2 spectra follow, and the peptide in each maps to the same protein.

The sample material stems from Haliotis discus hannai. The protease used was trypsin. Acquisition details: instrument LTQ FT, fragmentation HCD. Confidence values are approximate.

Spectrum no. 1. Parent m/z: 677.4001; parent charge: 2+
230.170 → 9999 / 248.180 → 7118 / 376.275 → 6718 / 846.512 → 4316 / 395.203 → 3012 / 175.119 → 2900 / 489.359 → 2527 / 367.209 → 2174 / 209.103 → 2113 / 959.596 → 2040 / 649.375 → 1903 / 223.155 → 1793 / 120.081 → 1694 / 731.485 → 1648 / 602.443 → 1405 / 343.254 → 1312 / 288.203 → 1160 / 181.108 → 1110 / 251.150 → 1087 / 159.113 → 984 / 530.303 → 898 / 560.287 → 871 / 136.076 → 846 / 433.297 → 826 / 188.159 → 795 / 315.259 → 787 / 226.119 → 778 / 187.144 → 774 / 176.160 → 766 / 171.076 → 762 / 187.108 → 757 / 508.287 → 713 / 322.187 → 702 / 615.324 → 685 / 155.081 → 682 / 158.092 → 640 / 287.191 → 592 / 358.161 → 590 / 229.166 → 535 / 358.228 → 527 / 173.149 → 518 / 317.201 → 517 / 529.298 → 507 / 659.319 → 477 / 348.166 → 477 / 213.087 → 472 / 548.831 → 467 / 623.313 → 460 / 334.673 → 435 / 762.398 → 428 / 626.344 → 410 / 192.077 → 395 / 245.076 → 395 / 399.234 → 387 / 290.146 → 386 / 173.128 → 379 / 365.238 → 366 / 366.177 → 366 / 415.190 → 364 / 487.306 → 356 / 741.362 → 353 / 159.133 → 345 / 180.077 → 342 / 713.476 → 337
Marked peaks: y1 +K(+229.16) at 376.275, y2 +I at 489.359, y3 +L at 602.443, y4 +E at 731.485, y5 +D at 846.512, y6 +I at 959.596, y7++ +H at 548.831, b2 +SV at 187.108, b4 +AH at 395.203, b5 +I at 508.287, b6 +D at 623.313, y4-H2O at 713.476, a2 at 159.113, a4 at 367.209, int(AHI) at 322.187, int(IDE) at 358.161, int(HID) at 366.177, tag ion at 230.170
Rank 1: SVAHIDELIK(+229.16) 99%

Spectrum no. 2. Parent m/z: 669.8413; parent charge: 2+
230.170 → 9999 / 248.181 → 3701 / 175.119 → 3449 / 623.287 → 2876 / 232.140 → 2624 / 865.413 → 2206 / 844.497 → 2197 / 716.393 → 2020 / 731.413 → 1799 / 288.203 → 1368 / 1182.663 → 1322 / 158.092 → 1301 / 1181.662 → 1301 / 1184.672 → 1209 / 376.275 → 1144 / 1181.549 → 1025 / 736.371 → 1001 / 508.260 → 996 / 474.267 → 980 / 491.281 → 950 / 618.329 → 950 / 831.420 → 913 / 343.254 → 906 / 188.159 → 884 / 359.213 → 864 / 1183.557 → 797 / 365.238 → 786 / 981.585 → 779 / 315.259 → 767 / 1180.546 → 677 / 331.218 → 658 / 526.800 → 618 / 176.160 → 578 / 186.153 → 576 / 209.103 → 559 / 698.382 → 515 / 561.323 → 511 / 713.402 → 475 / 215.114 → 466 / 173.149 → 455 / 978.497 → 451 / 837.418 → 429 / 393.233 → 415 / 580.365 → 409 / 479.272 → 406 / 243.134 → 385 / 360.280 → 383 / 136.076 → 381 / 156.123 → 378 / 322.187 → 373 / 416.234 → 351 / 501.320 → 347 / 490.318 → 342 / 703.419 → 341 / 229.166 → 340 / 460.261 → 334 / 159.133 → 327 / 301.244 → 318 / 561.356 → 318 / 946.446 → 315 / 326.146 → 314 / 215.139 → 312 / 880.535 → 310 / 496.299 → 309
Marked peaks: y1 +R at 175.119, y2 +G at 232.140, y4 +LE at 474.267, y6 +LE at 716.393, y7 +N(+0.98) at 831.420, y8 +D at 946.446, b1 +(+229.16)-Y at 393.233, b2 +D at 508.260, b3 +N(+0.98) at 623.287, b4 +L at 736.371, b5 +E at 865.413, b6 +L at 978.497, y1-NH3 at 158.092, y2-NH3 at 215.114, y6-H2O at 698.382, a1 at 365.238, a5 at 837.418, immonium Y at 136.076, tag ion at 230.170
Rank 1: (+229.16)-YDN(+0.98)LELEGR 99%

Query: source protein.
Hemocyanin type 1 (A0A7R6RYX0).